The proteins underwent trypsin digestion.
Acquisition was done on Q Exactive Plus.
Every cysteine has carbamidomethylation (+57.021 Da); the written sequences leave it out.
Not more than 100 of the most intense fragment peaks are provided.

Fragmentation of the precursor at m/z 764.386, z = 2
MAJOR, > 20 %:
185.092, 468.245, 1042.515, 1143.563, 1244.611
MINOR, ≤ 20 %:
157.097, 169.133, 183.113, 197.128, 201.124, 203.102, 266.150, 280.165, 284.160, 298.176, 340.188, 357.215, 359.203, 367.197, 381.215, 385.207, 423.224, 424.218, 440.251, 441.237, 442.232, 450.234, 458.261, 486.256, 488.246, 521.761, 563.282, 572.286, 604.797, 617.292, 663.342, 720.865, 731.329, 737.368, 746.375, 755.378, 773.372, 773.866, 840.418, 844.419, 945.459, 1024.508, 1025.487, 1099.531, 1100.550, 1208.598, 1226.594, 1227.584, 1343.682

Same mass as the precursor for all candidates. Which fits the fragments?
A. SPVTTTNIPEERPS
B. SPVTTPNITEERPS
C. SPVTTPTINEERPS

C
b and y ions matched in the spectrum: 16 for A, 17 for B and 19 for C.

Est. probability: 99%
Peak assignments:
1042.52 → y9
1244.61 → y11
1143.56 → y10
468.25 → b5-H2O
185.09 → b2
284.16 → b3
367.20 → b4-H2O
521.76 → y9^2+
280.17 → PVT-H2O internal
157.10 → a2
385.21 → b4
266.15 → b3-H2O
731.33 → y6
486.26 → b5
1343.68 → y12
945.46 → y8
488.25 → y4
197.13 → PV internal
572.29 → y10^2+
298.18 → PVT internal
359.20 → y3
169.13 → PV-CO internal
755.38 → precursor-H2O^2+
720.87 → y13^2+
844.42 → y7
203.10 → y2
1024.51 → y9-H2O
1025.49 → y9-NH3
357.22 → a4
563.28 → y10-H2O^2+
458.26 → a5
617.29 → y5
201.12 → VT internal
183.11 → VT-H2O internal
663.34 → b12^2+
1227.58 → y11-NH3
1226.59 → y11-H2O